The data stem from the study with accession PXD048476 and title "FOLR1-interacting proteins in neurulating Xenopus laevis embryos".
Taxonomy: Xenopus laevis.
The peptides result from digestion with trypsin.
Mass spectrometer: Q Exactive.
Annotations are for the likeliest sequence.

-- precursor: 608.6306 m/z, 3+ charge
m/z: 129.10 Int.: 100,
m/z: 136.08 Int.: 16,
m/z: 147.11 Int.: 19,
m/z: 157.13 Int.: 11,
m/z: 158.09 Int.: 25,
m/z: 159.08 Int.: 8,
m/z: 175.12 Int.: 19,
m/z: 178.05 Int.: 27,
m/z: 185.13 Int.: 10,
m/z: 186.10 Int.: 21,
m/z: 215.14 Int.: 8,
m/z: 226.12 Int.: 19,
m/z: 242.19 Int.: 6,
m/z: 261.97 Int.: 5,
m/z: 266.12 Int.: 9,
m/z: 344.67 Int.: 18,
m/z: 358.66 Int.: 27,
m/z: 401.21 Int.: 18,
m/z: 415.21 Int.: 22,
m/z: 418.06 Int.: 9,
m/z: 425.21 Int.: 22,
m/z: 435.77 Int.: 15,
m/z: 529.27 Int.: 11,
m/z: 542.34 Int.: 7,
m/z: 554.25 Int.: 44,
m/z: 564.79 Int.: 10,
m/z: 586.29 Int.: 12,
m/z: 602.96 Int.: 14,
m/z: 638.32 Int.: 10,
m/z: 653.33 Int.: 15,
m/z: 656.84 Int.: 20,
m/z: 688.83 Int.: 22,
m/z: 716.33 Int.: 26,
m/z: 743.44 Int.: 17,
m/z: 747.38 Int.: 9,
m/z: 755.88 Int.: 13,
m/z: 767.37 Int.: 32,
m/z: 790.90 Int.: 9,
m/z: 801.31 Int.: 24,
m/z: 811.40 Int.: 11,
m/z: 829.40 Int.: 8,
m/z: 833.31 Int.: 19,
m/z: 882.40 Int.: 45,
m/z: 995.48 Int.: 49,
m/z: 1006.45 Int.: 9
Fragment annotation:
y1 +R 175.12
y3 +SY 425.21
y4 +E 554.25
y5 +V 653.33
y6 +N 767.37
y7 +N[+0.9840] 882.40
y8 +L 995.48
y12^2 755.88
b6 716.33
b6^2 358.66
b7 +I 829.40
b7^2 415.21
b9^2 +LN[+0.9840] 529.27
b10^2 +N 586.29
b7-18 811.40
a2 158.09
prec-17^3 602.96
internal-QH 266.12
Y immonium 136.08
Best match: NAQHQHILN[+0.9840]NVESYR (high, 98%)
Share of listed intensity explained: 48% | Bond coverage: 9 of 14 | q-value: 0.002 | Stretches of unproven order: N1-Q3, H4-H6, S13-Y14